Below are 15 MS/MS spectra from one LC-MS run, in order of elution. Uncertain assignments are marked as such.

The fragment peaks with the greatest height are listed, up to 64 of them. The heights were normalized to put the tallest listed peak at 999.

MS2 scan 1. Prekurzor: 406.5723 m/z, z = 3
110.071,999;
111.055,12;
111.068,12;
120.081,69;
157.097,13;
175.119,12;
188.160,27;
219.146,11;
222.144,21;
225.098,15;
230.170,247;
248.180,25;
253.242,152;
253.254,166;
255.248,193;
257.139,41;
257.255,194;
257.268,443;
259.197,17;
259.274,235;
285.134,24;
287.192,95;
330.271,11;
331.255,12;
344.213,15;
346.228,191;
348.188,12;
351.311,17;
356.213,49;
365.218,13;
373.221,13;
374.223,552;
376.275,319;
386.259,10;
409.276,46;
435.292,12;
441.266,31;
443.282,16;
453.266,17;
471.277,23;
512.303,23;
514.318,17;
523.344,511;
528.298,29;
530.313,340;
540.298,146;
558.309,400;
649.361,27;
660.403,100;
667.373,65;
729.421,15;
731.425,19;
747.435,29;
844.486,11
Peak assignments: immonium H (110.071), immonium F (120.081), internal SH (225.098), tag ion (230.170), internal HF-CO (257.139), a1 (259.197), internal HF (285.134), b1 (287.192), a2 (346.228), b5^2 (348.188), b2-H2O (356.213), y4-H2O^2 (365.218), b2 (374.223), y1 (376.275), a3 (443.282), b3-H2O (453.266), b3 (471.277), y2 (523.344), a4 (530.313), b4-H2O (540.298), b4 (558.309), y3 (660.403), y4-H2O (729.421), y4 (747.435), y5 (844.486)
Suggested sequence: (tmt)-GSPSHFK(tmt)
P(correct): 0.99
Formula: C50[13C]8H90N12[15N]2O14 | Calculated mass: 1216.6970 Da | Matched intensity: 70% | Source protein: VWFD domain-containing protein (MGAL_10B092382A, A0A8B6HNF8) | Position in protein: 1103-1109 | Taxon: Mytilus galloprovincialis | Stretches of unproven order: none

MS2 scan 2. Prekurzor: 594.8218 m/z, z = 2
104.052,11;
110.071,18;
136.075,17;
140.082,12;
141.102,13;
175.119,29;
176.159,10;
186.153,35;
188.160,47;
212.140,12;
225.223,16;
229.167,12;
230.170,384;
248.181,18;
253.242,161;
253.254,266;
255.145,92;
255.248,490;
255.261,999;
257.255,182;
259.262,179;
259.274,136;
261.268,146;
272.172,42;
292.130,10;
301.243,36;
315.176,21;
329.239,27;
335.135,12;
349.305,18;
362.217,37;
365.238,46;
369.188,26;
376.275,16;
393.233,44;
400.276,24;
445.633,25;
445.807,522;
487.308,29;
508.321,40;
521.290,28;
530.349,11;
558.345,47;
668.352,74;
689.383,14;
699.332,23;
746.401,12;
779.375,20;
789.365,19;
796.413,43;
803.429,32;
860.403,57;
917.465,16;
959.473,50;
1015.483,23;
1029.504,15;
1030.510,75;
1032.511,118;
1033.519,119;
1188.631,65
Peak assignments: immonium M (104.052), y1 (175.119), tag ion (230.170), y2-NH3 (255.145), y2 (272.172), a1 (301.243), b1 (329.239), y3-NH3 (369.188), b2 (400.276), b3 (487.308), a4 (530.349), b4 (558.345), b5 (689.383), b6 (746.401), y8 (789.365), b7 (803.429), y9 (860.403), b8 (917.465), parent (1188.631)
Suggested sequence: (tmt)-VASAMGGNPR
P(correct): 0.90
Formula: C46[13C]4H86N15[15N]O15S | Calculated mass: 1187.6284 Da | Matched intensity: 19% | Source protein: Kinesin-like protein (MGAL_10B027677, A0A8B6C7C5) | Position in protein: 631-640 | Taxon: Mytilus galloprovincialis | Stretches of unproven order: none

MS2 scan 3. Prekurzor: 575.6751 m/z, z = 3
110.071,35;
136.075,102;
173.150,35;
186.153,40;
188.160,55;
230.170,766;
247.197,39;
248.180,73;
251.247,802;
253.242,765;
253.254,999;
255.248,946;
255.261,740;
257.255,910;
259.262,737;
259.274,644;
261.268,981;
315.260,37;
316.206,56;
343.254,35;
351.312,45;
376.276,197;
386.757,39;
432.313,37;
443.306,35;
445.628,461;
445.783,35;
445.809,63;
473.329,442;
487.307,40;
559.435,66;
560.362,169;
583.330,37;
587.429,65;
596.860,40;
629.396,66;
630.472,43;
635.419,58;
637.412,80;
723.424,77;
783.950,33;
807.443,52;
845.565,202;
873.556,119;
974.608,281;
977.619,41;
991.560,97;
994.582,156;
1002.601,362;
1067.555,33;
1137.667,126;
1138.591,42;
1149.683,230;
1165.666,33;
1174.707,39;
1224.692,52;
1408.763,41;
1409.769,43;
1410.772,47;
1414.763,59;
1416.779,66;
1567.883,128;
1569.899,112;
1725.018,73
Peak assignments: immonium Y (136.075), tag ion (230.170), y1 (376.276), b4^2 (386.757), y2 (473.329), a1 (559.435), y3 (560.362), b7^2 (583.330), b1 (587.429), a2 (630.472), y4 (723.424), a5 (845.565), b5 (873.556), a6 (974.608), b6 (1002.601), y8 (1067.555), a7 (1137.667), y9 (1138.591), b7 (1165.666), parent (1725.018)
Suggested sequence: (tmt)-K(tmt)AGGTEYSPK(tmt)
P(correct): 0.90
Formula: C69[13C]12H132N15[15N]3O22 | Calculated mass: 1724.0077 Da | Matched intensity: 24% | Stretches of unproven order: none

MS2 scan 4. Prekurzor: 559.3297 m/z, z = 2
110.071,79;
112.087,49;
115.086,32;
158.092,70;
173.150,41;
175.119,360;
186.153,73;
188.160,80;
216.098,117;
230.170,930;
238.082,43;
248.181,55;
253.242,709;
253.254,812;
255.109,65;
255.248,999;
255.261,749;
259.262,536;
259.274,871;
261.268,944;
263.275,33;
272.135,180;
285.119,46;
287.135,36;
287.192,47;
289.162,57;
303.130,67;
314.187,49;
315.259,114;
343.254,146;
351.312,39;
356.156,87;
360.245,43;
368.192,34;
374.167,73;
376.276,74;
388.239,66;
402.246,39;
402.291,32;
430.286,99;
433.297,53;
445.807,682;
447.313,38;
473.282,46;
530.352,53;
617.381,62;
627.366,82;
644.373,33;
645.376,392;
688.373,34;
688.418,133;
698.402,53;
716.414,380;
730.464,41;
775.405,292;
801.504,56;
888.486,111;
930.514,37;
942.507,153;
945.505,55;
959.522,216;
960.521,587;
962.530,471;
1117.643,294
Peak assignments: immonium R-NH3 (112.087), y1-NH3 (158.092), y1 (175.119), tag ion (230.170), y2-NH3 (272.135), y2 (289.162), a1 (315.259), b1 (343.254), y3 (402.246), a2 (402.291), b2 (430.286), y4 (473.282), a3 (530.352), a4 (617.381), b4-H2O (627.366), b4 (645.376), y6 (688.373), a5 (688.418), b5-H2O (698.402), b5 (716.414), y7 (775.405)
Suggested sequence: (tmt)-LSQSAINR
P(correct): 0.99
Formula: C44[13C]4H85N14[15N]O15 | Calculated mass: 1116.6454 Da | Matched intensity: 27% | Source protein: Iron-sulfur cluster assembly 2 homolog, mitochondrial (MGAL_10B065173, A0A8B6FSS7) | Position in protein: 28-35 | Taxon: Mytilus galloprovincialis | Stretches of unproven order: Q3-S4

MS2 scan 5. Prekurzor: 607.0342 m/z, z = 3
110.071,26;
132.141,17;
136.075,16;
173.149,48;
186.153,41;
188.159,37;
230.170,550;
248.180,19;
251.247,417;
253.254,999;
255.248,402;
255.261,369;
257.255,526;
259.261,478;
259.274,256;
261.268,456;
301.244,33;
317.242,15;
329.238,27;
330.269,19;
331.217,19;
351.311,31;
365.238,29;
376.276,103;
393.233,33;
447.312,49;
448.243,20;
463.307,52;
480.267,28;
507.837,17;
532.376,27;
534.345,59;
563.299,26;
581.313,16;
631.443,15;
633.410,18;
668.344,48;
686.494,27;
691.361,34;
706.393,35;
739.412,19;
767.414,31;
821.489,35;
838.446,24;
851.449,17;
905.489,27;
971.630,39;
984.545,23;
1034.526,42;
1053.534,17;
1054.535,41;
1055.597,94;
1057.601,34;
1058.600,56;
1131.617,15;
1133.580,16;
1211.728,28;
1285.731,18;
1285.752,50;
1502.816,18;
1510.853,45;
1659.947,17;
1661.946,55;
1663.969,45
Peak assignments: tag ion (230.170), a1 (301.244), b1 (329.238), y1 (376.276), y2 (463.307), y3 (534.345), b2 (686.494), y5 (706.393), y8 (905.489), b5 (971.630), y9 (1034.526), b9 (1285.752)
Suggested sequence: (tmt)-VK(tmt)VEGAAGDASK(tmt)
P(correct): 0.90
Formula: C71[13C]12H142N17[15N]3O24 | Calculated mass: 1818.0819 Da | Matched intensity: 17% | Stretches of unproven order: G8-D9

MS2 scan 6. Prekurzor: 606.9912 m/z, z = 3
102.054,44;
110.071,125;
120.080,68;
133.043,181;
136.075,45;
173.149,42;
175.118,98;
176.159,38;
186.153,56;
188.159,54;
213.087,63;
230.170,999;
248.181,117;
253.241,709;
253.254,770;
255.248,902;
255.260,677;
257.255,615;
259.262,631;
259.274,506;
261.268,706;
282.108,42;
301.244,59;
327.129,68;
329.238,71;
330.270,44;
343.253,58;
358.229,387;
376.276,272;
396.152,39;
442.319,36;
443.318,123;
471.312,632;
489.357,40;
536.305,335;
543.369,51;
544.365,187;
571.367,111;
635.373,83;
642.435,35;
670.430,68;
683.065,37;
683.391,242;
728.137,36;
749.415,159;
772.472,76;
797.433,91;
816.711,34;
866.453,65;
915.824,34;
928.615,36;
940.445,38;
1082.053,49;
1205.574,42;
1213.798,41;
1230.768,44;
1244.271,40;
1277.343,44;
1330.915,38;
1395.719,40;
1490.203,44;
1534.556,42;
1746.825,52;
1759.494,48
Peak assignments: immonium C(cam) (133.043), tag ion (230.170), internal PDN (327.129), b1 (358.229), y1 (376.276), a2 (443.318), b2 (471.312), y2 (536.305), y3 (635.373), b4 (683.391), y4 (749.415), b5 (797.433), b6-NH3 (940.445)
Suggested sequence: (tmt)-QIPDNC(cam)LNVC(cam)K(tmt)
P(correct): 0.99
Formula: C71[13C]8H133N19[15N]2O23S2 | Calculated mass: 1817.9534 Da | Matched intensity: 31% | Source protein: Uncharacterized protein (MGAL_10B022346, A0A8B6ETT5) | Position in protein: 630-640 | Taxon: Mytilus galloprovincialis | Stretches of unproven order: P3-D4, C6-L7

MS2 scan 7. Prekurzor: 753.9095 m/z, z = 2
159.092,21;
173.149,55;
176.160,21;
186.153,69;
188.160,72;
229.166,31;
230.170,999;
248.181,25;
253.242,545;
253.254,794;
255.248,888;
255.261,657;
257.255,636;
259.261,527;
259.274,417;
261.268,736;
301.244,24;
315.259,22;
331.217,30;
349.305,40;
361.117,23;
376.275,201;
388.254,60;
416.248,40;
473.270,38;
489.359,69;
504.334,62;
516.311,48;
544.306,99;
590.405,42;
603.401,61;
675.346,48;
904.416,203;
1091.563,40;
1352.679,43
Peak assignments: immonium W (159.092), tag ion (230.170), y1 (376.275), a1 (388.254), b1 (416.248), b2 (473.270), y2 (504.334), a3 (516.311), b3 (544.306), y3 (603.401), b4 (675.346), b6 (904.416), y8 (1091.563)
Suggested sequence: (tmt)-WGAMNDVQK(tmt)
P(correct): 0.90
Formula: C61[13C]8H109N15[15N]2O18S | Calculated mass: 1505.8066 Da | Matched intensity: 25% | Source protein: High mobility group protein B1 (MGAL_10B052836, A0A8B6BX65) | Position in protein: 55-63 | Taxon: Mytilus galloprovincialis | Stretches of unproven order: N5-D6

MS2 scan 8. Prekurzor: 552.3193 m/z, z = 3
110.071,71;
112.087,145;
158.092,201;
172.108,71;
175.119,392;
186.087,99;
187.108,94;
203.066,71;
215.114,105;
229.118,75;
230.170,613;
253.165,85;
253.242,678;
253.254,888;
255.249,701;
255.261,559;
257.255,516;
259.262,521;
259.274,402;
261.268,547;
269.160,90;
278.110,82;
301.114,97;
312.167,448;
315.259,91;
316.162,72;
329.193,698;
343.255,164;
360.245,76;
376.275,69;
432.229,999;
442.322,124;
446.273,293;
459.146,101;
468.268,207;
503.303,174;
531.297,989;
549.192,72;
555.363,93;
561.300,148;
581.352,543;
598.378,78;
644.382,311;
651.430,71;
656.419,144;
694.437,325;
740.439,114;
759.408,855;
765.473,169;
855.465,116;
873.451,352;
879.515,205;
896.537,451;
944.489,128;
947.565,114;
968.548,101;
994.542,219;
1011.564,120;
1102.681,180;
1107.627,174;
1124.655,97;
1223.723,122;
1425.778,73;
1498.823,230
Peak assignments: immonium R-NH3 (112.087), y1-NH3 (158.092), y1 (175.119), internal NA (186.087), y2-NH3 (215.114), internal LD (229.118), tag ion (230.170), internal DNA (301.114), y3-NH3 (312.167), y3 (329.193), b2 (432.229), y4-NH3 (468.268), a3 (503.303), b3 (531.297), y5-NH3 (581.352), y5 (598.378), b4 (644.382), y6-NH3 (694.437), b5 (759.408), y7-NH3 (765.473), b6 (873.451), y8-NH3 (879.515), y8 (896.537), b7 (944.489), y9-NH3 (994.542), y9 (1011.564), y10-NH3 (1107.627), y10 (1124.655), y11 (1223.723)
Suggested sequence: (tmt)-SDVLDNALLRPGR
P(correct): 0.99
Formula: C68[13C]4H124N21[15N]O22 | Calculated mass: 1653.9365 Da | Matched intensity: 55% | Source protein: Spastic paraplegia 7 (MGAL_10B017210, A0A8B6HIH4) | Position in protein: 475-487 | Taxon: Mytilus galloprovincialis | Stretches of unproven order: S1-D2, L9-R10, P11-G12

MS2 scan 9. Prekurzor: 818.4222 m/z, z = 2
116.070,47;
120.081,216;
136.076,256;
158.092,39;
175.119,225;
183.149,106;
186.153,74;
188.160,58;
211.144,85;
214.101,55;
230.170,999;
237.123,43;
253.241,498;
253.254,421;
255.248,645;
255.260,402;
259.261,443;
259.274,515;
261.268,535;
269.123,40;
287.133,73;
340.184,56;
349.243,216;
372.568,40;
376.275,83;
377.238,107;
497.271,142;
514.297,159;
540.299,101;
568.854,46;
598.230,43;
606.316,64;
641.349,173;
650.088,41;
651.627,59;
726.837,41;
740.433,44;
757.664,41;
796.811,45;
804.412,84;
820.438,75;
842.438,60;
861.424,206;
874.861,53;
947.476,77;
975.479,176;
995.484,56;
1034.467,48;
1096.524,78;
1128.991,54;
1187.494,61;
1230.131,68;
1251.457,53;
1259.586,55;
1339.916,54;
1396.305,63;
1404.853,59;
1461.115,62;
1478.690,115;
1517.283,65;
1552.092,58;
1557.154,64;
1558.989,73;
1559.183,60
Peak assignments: immonium F (120.081), immonium Y (136.076), y1-NH3 (158.092), y1 (175.119), tag ion (230.170), y2-NH3 (287.133), internal PLE (340.184), a1 (349.243), b1 (377.238), y4-NH3 (497.271), y4 (514.297), b2 (540.299), b3 (641.349), b4 (804.412), b5 (861.424), a6 (947.476), b6 (975.479), y8 (995.484), y9 (1096.524), y10 (1259.586)
Suggested sequence: (tmt)-FYTYGNFPLER
P(correct): 0.99
Formula: C76[13C]4H111N16[15N]O20 | Calculated mass: 1634.8296 Da | Matched intensity: 38% | Source protein: Presequence protease, mitochondrial (MGAL_10B043687, A0A8B6HQP2) | Position in protein: 261-271 | Taxon: Mytilus galloprovincialis | Stretches of unproven order: P8-E10

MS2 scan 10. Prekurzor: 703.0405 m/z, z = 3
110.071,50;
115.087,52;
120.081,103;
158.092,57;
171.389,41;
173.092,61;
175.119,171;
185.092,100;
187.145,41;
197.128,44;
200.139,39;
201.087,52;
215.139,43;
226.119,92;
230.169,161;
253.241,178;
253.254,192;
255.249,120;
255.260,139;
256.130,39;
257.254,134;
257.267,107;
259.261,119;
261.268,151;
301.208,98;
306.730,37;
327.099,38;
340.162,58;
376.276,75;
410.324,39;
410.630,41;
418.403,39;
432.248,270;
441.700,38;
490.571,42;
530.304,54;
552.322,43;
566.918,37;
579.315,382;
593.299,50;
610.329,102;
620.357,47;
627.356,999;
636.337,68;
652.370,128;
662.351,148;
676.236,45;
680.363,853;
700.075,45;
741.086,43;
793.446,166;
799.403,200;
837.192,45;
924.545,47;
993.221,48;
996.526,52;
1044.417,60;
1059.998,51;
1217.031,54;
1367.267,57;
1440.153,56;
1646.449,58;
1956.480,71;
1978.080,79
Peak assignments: immonium F (120.081), y1-NH3 (158.092), internal TA (173.092), y1 (175.119), internal TI-CO (187.145), internal TI-H2O (197.128), internal AE (201.087), internal TI (215.139), internal PQ (226.119), tag ion (230.169), b1 (301.208), internal PQN (340.162), b2 (432.248), y4 (530.304), b3 (579.315), y5-NH3 (610.329), y5 (627.356), a4 (652.370), b4-H2O (662.351), b4 (680.363), b5 (793.446), y7 (799.403)
Suggested sequence: (tmt)-AMFTITTAEIGDPQNLR
P(correct): 0.99
Formula: C89[13C]4H152N23[15N]O29S | Calculated mass: 2106.0982 Da | Matched intensity: 60% | Source protein: Uncharacterized protein (MGAL_10B037682, A0A8B6CUW7) | Position in protein: 5-21 | Taxon: Mytilus galloprovincialis | Stretches of unproven order: T6-I10, G11-D12, Q14-L16

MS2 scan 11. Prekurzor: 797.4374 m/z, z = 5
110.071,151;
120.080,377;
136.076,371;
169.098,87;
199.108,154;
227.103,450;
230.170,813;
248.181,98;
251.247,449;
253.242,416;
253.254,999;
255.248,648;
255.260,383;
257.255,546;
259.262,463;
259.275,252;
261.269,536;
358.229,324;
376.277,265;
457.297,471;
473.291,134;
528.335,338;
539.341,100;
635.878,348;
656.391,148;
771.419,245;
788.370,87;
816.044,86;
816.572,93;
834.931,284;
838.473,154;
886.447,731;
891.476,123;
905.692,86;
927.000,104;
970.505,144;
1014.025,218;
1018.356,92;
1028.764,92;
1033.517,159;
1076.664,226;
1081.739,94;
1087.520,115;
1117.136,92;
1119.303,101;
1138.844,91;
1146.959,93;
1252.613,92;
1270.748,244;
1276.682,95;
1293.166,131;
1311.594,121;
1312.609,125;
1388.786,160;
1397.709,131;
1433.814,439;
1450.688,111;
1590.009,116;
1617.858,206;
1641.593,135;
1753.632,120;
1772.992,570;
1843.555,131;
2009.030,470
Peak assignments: immonium H (110.071), immonium F (120.080), immonium Y (136.076), internal AP (169.098), internal PE-CO (199.108), internal PE (227.103), tag ion (230.170), b1 (358.229), y1 (376.277), b2 (457.297), internal DK(tmt) (473.291), b3 (528.335), y7^2 (635.878), b4 (656.391), b5 (771.419), b10^2 (834.931), y10^2 (838.473), b6 (886.447), b11^2 (891.476), b12^2 (927.000), b13^2 (970.505), b14^2 (1014.025), b7 (1033.517), y5 (1076.664), y7 (1270.748), b9 (1311.594), b9 isotope (1312.609), y8 (1433.814), y11 (1772.992), b14-H2O (2009.030)
Suggested sequence: (tmt)-QVAQDDFYDK(tmt)LASSIAPEIYGHEDVK(tmt)K(tmt)
P(correct): 0.99
Formula: C169[13C]16H288N38[15N]4O54 | Calculated mass: 3982.1499 Da | Matched intensity: 54% | Source protein: DNA replication licensing factor MCM7 (MCM7, A0A8B6GN57) | Position in protein: 328-354 | Taxon: Mytilus galloprovincialis | Stretches of unproven order: Y8-D9, I15-A16, E18-I19, G21-H22, E23-K26

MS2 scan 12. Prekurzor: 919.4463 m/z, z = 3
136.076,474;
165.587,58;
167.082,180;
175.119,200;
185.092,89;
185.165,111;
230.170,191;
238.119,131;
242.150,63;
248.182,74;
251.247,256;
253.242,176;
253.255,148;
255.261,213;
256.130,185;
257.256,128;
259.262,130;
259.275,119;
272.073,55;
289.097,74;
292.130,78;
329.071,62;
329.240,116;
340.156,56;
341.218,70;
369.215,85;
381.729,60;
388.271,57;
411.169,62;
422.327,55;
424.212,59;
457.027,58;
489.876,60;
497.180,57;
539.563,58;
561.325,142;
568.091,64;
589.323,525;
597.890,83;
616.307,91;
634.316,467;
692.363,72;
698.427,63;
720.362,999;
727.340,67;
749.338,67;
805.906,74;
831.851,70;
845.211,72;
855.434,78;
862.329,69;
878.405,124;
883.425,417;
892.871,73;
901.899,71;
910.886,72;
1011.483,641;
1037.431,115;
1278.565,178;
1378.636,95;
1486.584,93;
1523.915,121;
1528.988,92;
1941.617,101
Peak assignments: immonium Y (136.076), internal PS-H2O (167.082), y1 (175.119), internal PS (185.092), tag ion (230.170), internal PSA-H2O (238.119), internal LQ (242.150), internal PSA (256.130), internal QC(cam) (289.097), internal YQ (292.130), b1 (329.240), internal VLQ (341.218), internal PSAI (369.215), a3 (561.325), b3 (589.323), y6-H2O (616.307), y6 (634.316), a4 (692.363), b4 (720.362), y7 (749.338), a5 (855.434), b5 (883.425), b6 (1011.483), y10 (1037.431), y12 (1278.565)
Suggested sequence: (tmt)-VMEMYQPSAIVLQC(cam)GADSLSGDR
P(correct): 0.90
Formula: C113[13C]4H191N30[15N]O39S3 | Calculated mass: 2755.3182 Da | Matched intensity: 62% | Source protein: Histone deacetylase (MGAL_10B094344, A0A8B6CG13) | Position in protein: 247-269 | Taxon: Mytilus galloprovincialis | Stretches of unproven order: M2-E3, P7-V11, L12-Q13, C14-A16, S18-D22

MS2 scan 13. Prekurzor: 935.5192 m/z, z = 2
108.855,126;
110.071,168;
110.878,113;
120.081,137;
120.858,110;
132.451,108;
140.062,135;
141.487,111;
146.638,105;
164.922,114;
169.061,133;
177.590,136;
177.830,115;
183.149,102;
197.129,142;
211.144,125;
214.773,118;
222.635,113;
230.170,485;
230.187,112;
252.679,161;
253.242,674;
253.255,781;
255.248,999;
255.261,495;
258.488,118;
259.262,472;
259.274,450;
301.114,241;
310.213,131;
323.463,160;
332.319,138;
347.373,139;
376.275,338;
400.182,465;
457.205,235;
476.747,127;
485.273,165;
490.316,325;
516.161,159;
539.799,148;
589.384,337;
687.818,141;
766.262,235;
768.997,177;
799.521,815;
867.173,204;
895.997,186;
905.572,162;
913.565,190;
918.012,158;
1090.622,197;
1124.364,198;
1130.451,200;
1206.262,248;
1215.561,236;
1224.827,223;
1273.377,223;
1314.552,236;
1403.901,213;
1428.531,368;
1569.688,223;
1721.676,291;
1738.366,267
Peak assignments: b2-H2O (169.061), tag ion (230.170), b3 (301.114), y1 (376.275), b4 (400.182), b5 (457.205), y2 (490.316), y3 (589.384), y5 (799.521)
Suggested sequence: (ac)-SGNVGMEQLIPIVNK(tmt)
P(correct): 0.99
Formula: C79[13C]4H141N20[15N]O25S | Calculated mass: 1869.0233 Da | Matched intensity: 22% | Source protein: dynamin GTPase (MGAL_10B034037, A0A8B6FL00) | Position in protein: 2-16 | Taxon: Mytilus galloprovincialis | Stretches of unproven order: S1-N3, M6-I10, P11-I12

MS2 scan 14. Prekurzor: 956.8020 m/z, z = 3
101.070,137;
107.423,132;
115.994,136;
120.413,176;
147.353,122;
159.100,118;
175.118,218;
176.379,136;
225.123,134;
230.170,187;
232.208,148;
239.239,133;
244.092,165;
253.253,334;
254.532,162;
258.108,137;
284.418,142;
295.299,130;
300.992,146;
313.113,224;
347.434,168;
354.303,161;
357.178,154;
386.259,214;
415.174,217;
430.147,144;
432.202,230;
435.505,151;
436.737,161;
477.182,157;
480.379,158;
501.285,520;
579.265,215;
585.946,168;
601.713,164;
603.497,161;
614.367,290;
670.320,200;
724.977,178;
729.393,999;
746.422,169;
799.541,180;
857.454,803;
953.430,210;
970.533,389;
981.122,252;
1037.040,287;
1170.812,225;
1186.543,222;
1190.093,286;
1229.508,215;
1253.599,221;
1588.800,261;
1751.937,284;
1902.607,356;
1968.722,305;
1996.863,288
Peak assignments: immonium Q (101.070), y1 (175.118), tag ion (230.170), internal LDQ (357.178), b2 (386.259), y3-NH3 (415.174), y3 (432.202), b3 (501.285), y4 (579.265), b4 (614.367), b5 (729.393), b6 (857.454), b7 (970.533)
Suggested sequence: (tmt)-GVDLDQLLDMSNEQLM(ox)ELFPC(cam)R
P(correct): 0.60
Also possible: (tmt)-GVDLDQLLDM(ox)SNEQLMELFPC(cam)R (0.30)
Source protein: 40S ribosomal protein S15 (MGAL_10B062415, A0A8B6H0Q4) | Position in protein: 24-45 | Taxon: Mytilus galloprovincialis

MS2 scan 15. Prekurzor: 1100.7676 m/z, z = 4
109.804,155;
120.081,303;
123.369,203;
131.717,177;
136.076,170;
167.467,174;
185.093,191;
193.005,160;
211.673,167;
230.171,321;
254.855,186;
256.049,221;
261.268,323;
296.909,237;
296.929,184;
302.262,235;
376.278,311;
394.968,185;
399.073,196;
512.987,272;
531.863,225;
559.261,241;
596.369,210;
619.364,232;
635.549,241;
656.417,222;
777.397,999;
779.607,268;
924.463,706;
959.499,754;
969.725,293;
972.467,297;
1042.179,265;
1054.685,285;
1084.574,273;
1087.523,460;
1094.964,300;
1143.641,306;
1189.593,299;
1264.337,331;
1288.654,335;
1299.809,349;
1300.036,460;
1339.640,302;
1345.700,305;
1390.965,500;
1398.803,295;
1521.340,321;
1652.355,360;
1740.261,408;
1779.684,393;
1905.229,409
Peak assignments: immonium F (120.081), immonium Y (136.076), tag ion (230.171), y1 (376.278), y3 (619.364), b5 (777.397), b6 (924.463), y6 (959.499), b7 (1087.523), y9 (1288.654)
Suggested sequence: (tmt)-FSPTDFYTVMEPSVVGDC(cam)ETTYNIETDIPNEDQK(tmt)
P(correct): 0.60

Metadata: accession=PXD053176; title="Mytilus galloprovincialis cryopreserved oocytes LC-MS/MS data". The biological material was derived from Mytilus galloprovincialis. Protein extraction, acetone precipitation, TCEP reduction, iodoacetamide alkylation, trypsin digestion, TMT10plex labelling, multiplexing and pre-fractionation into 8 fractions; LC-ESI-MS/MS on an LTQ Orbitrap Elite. The sample: material: oocytes; multiplexed conditions: seawater control, DMSO 1.5 M, ethylene glycol 1.5 M, each cryoprotectant with flash freezing or monitored slow freezing; fraction: 5. The peptides result from digestion with trypsin. Acquired on LTQ Orbitrap Elite.